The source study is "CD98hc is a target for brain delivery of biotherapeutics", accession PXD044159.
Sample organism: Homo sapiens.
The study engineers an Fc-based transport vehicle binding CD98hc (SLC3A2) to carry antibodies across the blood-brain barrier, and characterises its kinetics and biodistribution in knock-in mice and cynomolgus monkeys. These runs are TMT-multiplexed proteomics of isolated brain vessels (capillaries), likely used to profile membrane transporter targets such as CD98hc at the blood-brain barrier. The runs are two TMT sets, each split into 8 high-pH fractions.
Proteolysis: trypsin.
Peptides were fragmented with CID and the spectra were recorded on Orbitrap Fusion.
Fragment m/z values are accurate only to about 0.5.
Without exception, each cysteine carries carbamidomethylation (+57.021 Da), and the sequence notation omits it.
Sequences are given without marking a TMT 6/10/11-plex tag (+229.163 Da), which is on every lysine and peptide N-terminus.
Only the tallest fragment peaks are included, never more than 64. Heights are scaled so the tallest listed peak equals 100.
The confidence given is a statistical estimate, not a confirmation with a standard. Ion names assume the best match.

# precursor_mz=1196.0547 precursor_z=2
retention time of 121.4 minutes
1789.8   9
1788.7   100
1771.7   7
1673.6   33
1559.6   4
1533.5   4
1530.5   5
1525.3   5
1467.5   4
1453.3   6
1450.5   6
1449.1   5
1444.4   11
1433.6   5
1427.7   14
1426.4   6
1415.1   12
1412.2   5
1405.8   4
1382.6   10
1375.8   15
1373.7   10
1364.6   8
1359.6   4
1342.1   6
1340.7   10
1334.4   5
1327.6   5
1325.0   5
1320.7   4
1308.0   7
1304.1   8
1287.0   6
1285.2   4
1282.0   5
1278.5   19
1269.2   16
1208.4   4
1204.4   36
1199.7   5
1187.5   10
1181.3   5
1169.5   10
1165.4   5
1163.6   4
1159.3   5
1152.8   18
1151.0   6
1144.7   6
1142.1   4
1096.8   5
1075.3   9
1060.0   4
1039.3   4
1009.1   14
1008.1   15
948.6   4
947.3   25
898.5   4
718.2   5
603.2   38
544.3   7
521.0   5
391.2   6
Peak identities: no ion series assigned
Best hit: unknown